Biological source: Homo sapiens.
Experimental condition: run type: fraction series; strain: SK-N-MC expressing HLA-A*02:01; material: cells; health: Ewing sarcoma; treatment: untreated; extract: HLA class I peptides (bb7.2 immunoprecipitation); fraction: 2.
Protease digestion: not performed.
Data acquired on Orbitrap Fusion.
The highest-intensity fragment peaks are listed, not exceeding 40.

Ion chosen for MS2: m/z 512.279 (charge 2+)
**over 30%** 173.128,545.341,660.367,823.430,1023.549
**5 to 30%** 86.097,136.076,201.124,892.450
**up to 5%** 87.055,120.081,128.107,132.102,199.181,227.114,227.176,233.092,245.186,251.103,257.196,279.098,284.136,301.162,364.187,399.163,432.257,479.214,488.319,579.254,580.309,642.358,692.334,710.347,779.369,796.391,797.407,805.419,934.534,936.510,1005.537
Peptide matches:
1. SLYDGSRLL - 99%
PTMs: none | Matched intensity: 91% | Backbone bonds with an ion: 7 of 8 | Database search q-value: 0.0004 | Protein: von Willebrand factor A domain-containing protein 8 (VWA8, A3KMH1) | Protein positions: 537-545 | Organism: Homo sapiens
Ion assignments: {"y7": 823.430, "p": 1023.549, "a2": 173.128, "y6": 660.367, "y5": 545.341, "imm. Y": 136.076, "b2": 201.124, "imm. L/I": 86.097, "b8": 892.450, "b7": 779.369, "b3": 364.187, "b4": 479.214, "internal YD": 279.098, "y4": 488.319, "internal GSR": 301.162, "y7-H2O": 805.419, "internal YD-CO": 251.103, "y2": 245.186, "y8": 936.510, "y1": 132.102, "y6-H2O": 642.358, "y2-H2O": 227.176}